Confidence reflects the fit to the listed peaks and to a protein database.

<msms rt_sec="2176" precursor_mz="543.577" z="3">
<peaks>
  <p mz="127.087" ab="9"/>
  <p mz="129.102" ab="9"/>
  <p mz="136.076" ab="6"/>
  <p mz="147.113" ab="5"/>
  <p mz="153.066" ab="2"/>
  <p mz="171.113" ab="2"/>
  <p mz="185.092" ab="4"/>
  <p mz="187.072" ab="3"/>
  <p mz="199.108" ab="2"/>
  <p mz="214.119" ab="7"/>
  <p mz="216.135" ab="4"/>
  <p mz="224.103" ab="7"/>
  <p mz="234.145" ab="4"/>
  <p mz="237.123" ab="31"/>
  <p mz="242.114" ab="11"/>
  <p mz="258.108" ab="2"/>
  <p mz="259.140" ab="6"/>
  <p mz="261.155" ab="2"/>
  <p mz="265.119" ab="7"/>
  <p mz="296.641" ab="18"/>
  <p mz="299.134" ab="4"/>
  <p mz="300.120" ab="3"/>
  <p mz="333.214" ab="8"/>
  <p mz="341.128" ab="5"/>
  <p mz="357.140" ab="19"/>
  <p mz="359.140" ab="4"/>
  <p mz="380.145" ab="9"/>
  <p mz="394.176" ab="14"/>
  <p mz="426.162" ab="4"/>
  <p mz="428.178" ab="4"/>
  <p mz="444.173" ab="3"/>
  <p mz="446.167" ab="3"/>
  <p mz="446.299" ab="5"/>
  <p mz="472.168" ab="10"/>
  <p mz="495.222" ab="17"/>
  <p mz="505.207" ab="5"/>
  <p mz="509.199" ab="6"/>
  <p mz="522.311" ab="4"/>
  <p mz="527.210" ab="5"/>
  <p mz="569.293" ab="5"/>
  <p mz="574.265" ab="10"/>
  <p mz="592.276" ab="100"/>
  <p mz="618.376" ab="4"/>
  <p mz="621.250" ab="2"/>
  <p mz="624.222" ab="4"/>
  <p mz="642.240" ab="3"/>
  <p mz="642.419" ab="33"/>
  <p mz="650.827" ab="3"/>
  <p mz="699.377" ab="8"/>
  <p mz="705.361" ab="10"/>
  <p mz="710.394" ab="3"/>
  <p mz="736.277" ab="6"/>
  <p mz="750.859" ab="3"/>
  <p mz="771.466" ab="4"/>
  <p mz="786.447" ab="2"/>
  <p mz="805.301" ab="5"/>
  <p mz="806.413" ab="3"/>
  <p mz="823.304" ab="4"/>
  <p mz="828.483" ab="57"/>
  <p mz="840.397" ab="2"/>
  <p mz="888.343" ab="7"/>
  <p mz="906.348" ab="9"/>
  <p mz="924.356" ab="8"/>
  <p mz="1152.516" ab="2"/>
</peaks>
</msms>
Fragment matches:
129.102	y1-18
136.076	imm(Y)
147.113	y1
171.113	int PT-28
185.092	int PS
199.108	int PT
216.135	y2-18
224.103	int PSG-18
234.145	y2
237.123	a2
242.114	int PSG
265.119	b2
296.641	y5^2+
300.120	int DPS
341.128	int PTC[Carbamidomethyl]-18
357.140	int DPSG
359.140	int PTC[Carbamidomethyl]
380.145	b3
394.176	y3
444.173	int PSGDS
495.222	y4
574.265	y5-18
592.276	y5
621.250	b6
705.361	y6
736.277	b7
805.301	b8-18
806.413	y7
823.304	b8
906.348	b9-18
924.356	b9
1152.516	y11
Candidate peptides: {"TYDPSGDSTLPTC[Carbamidomethyl]SK": "very high, 99%"}
Formula: C67H105N17O28S
Matched intensity: 60%
Species: Homo sapiens
Stretches of unproven order: T1-Y2, S5-G6

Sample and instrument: Material from Homo sapiens was analysed. Sample conditions: strain: U2OS; treatment: untreated; time: 0 h; extract: His10-SUMO-2 conjugate purification (denaturing). Protease for the digest: trypsin. Ion dissociation was performed by HCD.